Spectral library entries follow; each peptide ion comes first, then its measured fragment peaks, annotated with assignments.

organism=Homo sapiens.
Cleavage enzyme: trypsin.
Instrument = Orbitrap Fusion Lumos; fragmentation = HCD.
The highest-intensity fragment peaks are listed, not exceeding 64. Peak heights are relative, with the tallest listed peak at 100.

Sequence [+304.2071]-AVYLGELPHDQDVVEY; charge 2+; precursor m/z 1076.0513
178.400 3
178.403 6
178.409 88
207.124 7 int(PH-CO)
230.170 4
235.118 14 int(PH)
244.092 3 int(DQ)
293.112 4 y2-H2O
305.214 5 whole tag
332.135 3
348.257 4 a1
350.145 13 int(PHD)
359.119 5 int(DQD)
376.251 22 b1
404.748 5
458.188 4 int(DQDV)
469.269 4
475.320 24 b2
478.204 6 int(PHDQ)
496.178 5 int(HDQD)
575.220 6
593.231 35 int(PHDQD)
610.388 3 a3
628.870 4
638.384 26 b3
642.867 11 b9++
664.305 7
692.299 19 int(PHDQDV)
700.380 23 b10++
706.315 4
708.894 6
750.412 4
751.467 20 b4
763.373 3
764.410 16 b11++
791.368 15
808.489 13 b5
812.919 6 b12-H2O++
821.923 100 b12++
857.460 18
862.453 3 b13-H2O++
871.457 35 b13++
906.995 3
909.537 9 a6
920.410 11
920.992 16 b14++
937.532 81 b6
985.512 11 b15++
991.448 3
1004.430 4 y8
1011.079 4
1022.620 8 a7
1043.579 3
1049.613 4
1050.615 88 b7
1083.475 3 y9-H2O
1101.484 18 y9
1267.595 4
1284.728 3 b9
1400.634 3 y12
1487.718 3
1821.032 3
1990.970 3
1995.979 4
Certainty: almost certain

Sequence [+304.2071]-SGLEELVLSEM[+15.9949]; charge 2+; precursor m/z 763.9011
140.043 1
140.161 1
149.027 1
149.543 1
166.053 15 y1
178.400 4
178.403 20
178.410 100
184.558 1
189.087 1
199.788 2
213.087 2
216.119 1
217.082 2
222.614 1
271.244 1
277.085 8 y2-H2O
282.181 1
295.097 2 y2
305.214 1 whole tag
320.041 1
325.706 1
328.096 1
346.202 2
364.117 2 y3-H2O
382.128 4 y3
392.282 1
397.456 1
397.588 1
410.722 5
447.792 1
449.269 1 b2
451.321 2
471.773 1
495.212 2 y4
497.149 1
517.073 1
517.104 1
562.352 4 b3
691.395 7 b4
693.802 1
820.437 28 b5
845.643 1
905.524 2 a6
929.339 3
933.521 24 b6
962.984 1
1032.589 15 b7
1145.672 3 b8
1222.449 1
1435.841 1
1535.448 1
Certainty: almost certain

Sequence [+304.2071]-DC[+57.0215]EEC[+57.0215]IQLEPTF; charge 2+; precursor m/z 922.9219
120.081 3 immonium F
166.086 4 y1
171.113 20 int(PT-CO)
178.400 3
178.403 6
178.409 100
181.097 3 int(PT-H2O)
197.128 3
199.107 26 int(PT)
221.128 2
230.170 3
242.150 6 int(IQ)
249.123 2 y2-H2O
267.134 21 y2
277.118 3
305.214 5 whole tag
346.176 4 y3-H2O
353.182 3 int(QLE-H2O)
355.161 3
364.186 37 y3
371.192 3 int(QLE)
376.288 9
402.180 2 int(C[+57.0215]IQ)
404.283 16
418.299 3
419.682 3
420.241 7 b1
428.195 3
451.320 5
454.193 6
499.697 3
510.735 2
580.272 6 b2
707.355 3
709.315 11 b3
810.360 2 a4
820.438 5
838.357 23 b4
890.954 6
907.379 17
933.521 4
935.521 3
970.393 10 a5
980.378 2 b5-H2O
998.388 47 b5
1020.462 5
1083.476 7 a6
1111.471 24 b6
1116.591 2
1128.498 3
1211.535 5 a7
1221.523 2 b7-H2O
1239.531 33 b7
1352.614 17 b8
1440.769 14
1441.771 29
1453.649 2
1464.627 2 b9-NH3
1481.656 16 b9
1682.907 3
1683.911 5
1686.923 2
1687.923 4
1821.552 2
Certainty: almost certain

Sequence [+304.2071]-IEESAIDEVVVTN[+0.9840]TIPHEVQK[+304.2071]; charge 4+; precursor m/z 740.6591
171.149 3 int(VV-CO)
178.400 4
178.404 36
178.411 100
178.416 4
199.144 2 int(VV)
201.123 3 int(VT)
217.081 3 int(ES)
229.118 6 int(ID)
235.119 10 int(PH)
245.076 21 int(DE)
300.119 3
300.155 3 int(AID)
344.145 3 int(DEV)
358.160 6 int(IDE)
364.161 5 int(PHE)
373.207 9
382.212 4
387.188 3 int(SAID)
408.725 19
417.730 12
418.298 8 b1
451.320 10 y1
463.230 4 int(PHEV)
472.778 8 y5++
474.272 14
477.769 4
512.299 4 y6-H2O++
520.803 3
521.304 62 y6++
531.786 5
547.342 7 b2
562.352 2 y2-NH3
577.847 7 y7++
579.379 13 y2
596.306 8
628.370 9 y8++
645.842 5
676.383 8 b3
678.447 15 y3
685.883 14 y9++
727.400 3 y10-H2O++
727.905 3 y10-H2O++ 13C
736.407 30 y10++
745.406 10 b4-H2O
763.416 15 b4
774.409 4
778.390 3
785.941 16 y11++
806.458 3 a5
807.490 12 y4
816.442 10 b5-H2O
834.453 51 b5
835.467 20
885.508 4
887.490 4
944.547 5 y5
947.537 24 b6
1041.601 30 y6
1062.564 13 b7
1191.606 27 b8
1290.673 7 b9
1820.934 4
1886.510 4
Certainty: almost certain

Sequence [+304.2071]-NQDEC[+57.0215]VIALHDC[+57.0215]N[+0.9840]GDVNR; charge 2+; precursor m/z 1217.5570
135.338 3
175.119 11 y1
178.408 51
230.170 4
233.180 3
272.135 4 y2-NH3
274.187 5
289.162 4 y2
305.214 4 whole tag
388.230 34 y3
419.258 9 b1
543.252 3 y5-NH3
547.315 6 b2
560.278 100 y5
629.300 10
657.295 9 y6-H2O
662.343 23 b3
675.305 11 y6
791.386 11 b4
817.326 3 y7-H2O
818.310 4 y7-NH3
835.336 42 y7
879.471 2
923.420 4 a5
938.421 3
950.362 12 y8
951.416 16 b5
1000.541 21
1022.488 7 a6
1050.483 25 b6
1087.420 19 y9
1146.544 3 b7-NH3
1163.567 23 b7
1172.552 2
1188.038 3
1200.509 10 y10
1201.510 12 y10 13C
1209.049 13 prec-NH3++
1234.605 22 b8
1271.542 14 y11
1272.544 15 y11 13C
1306.542 3
1307.545 4
1347.689 11 b9
1348.690 12 b9 13C
1384.625 8 y12
1385.627 8 y12 13C
1483.695 4 y13
1484.729 3
1599.775 6 b11
1600.776 11 b11 13C
1643.720 3 y14
1644.724 5 y14 13C
1720.713 3
1755.755 3 y15-NH3
1760.801 3
1772.766 5 y15
1773.767 11
1777.814 3
1778.817 5
1822.256 4
1874.831 7 b13
1875.832 14 b13 13C
1888.791 3
Certainty: almost certain